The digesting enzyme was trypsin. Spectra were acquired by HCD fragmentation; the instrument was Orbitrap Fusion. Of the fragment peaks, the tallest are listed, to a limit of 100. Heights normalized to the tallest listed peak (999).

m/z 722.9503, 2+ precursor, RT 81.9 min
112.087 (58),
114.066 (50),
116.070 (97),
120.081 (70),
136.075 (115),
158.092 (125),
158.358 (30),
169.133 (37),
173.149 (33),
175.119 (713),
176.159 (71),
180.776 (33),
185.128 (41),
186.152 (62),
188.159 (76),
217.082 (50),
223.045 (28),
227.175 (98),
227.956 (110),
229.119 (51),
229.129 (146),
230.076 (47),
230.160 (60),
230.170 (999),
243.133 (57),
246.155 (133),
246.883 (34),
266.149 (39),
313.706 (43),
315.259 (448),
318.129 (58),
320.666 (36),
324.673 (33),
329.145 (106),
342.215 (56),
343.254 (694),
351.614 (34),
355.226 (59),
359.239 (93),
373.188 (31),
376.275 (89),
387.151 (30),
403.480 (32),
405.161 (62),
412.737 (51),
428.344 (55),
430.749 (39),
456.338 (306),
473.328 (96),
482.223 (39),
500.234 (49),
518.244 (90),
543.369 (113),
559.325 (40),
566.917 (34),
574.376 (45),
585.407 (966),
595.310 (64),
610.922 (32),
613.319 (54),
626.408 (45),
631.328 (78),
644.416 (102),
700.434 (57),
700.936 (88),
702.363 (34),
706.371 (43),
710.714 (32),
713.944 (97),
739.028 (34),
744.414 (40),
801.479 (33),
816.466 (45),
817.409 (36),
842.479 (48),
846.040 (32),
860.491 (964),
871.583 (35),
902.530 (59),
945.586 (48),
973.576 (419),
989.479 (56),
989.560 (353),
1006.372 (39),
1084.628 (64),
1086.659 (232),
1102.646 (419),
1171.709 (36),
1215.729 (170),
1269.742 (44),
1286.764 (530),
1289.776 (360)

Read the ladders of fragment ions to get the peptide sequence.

The precursor, m/z 722.9503 with charge state 2+, has neutral mass 1443.886 Da.

y-ion series, C-terminus onward, starting at 19.018 (water plus a proton):
y1 175.119: +156.101 = R
y2 246.155: +71.036 = A
y3 359.239: +113.084 = L/I
y5 585.407: +226.168 = perhaps L/I + L/I
y6 700.434: +115.027 = D
y7 801.479: +101.045 = T
y8 902.530: +101.051 = T
y9 989.560: +87.030 = S
y10 1102.646: +113.086 = L/I
From the last y ion to the intact peptide (MH+): 342.25 = L/I with the terminal +229.16

Reading the b ions from the N-terminus, with a proton (1.007) as the start:
b1 343.254: +342.247 = L/I with the terminal +229.16
b2 456.338: +113.084 = L/I
b3 543.369: +87.031 = S
b4 644.416: +101.047 = T
b6 860.491: +216.075 = possibly D + T, or E + S
b7 973.576: +113.085 = L/I
b8 1086.659: +113.083 = L/I
Last b ion to whole peptide (MH+, less water): 340.22 = a gap (residues unknown)

Result: [TMT6plex]-LISTTDLLIAR, 1443.886 Da (calculated). The masses do not tell L from I, so that choice is not read from the ladders.

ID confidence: confident
Fragment assignments:
tag ion: 230.170
y5: 585.407
b6: 860.491
y1: 175.119
b1: 343.254
a1: 315.259
b7: 973.576
y10: 1102.646
y9: 989.560
b2: 456.338
b8: 1086.659
y2-NH3: 229.129
y2: 246.155
y1-NH3: 158.092
b3: 543.369
b4: 644.416
LL internal: 227.175
parent-H2O²⁺: 713.944
y3: 359.239
y10-H2O: 1084.628
STTD internal: 405.161
y8: 902.530
immonium R-NH3: 112.087
TTD internal: 318.129
y6: 700.434
y3-NH3: 342.215
a2: 428.344
DL internal: 229.119
TD internal: 217.082
b6-H2O: 842.479
a7: 945.586
b4-H2O: 626.408
IA internal: 185.128
y7: 801.479